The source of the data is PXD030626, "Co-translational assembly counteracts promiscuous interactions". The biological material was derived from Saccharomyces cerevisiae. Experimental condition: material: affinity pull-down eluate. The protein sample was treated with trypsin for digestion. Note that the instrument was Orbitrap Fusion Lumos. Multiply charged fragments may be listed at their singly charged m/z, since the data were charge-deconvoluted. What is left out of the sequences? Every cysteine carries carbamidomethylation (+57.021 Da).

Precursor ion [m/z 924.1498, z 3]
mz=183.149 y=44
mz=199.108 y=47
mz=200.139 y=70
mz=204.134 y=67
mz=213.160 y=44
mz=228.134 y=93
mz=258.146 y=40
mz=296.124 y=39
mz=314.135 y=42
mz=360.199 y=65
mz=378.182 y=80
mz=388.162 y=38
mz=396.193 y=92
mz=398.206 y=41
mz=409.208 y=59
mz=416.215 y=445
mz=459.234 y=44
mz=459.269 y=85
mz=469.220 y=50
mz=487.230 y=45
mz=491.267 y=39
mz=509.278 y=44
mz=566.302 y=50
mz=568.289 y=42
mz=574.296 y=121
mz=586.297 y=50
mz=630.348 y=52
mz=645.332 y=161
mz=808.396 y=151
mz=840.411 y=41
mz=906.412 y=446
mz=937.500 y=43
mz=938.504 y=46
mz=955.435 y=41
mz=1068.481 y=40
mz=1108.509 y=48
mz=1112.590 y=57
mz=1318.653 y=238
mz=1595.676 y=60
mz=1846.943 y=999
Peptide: LVIEKDDGIEINLPISNETTETAQK
Reliability: low
Lower-ranked matches: nothing close
Measured neutral mass: 2769.428 Da
What each peak is: 1846.943 [b17-NH3] | 1318.653 [y12] | 1112.590 [b10] | 1108.509 [y10] | 213.160 [b2] | 258.146 [y2-NH3]